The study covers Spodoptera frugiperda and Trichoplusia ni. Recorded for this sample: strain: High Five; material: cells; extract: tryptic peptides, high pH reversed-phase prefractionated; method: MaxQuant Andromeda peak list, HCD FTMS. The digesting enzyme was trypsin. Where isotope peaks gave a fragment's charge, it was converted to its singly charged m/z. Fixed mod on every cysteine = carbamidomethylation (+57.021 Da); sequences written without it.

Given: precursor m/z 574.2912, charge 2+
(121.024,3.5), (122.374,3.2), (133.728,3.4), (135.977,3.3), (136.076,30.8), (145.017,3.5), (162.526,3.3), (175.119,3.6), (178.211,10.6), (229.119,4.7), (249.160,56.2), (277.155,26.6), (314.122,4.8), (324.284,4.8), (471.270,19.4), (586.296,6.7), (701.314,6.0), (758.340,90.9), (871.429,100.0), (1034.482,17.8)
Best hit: IYIGDDAQPR
Estimated probability: 99%
Modifications: none; Elemental formula: C50H78N14O17; Calculated monoisotopic mass: 1146.5669 Da; Backbone bonds with an ion: 7 of 9; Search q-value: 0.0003; Protein's organism: Trichoplusia ni; Observed mass: 1146.568 Da
Interpreted peaks: {"136.08": "imm. Y", "175.12": "y1", "249.16": "a2", "277.16": "b2", "471.27": "y4", "586.30": "y5", "701.31": "y6", "758.34": "y7", "871.43": "y8", "1034.48": "y9"}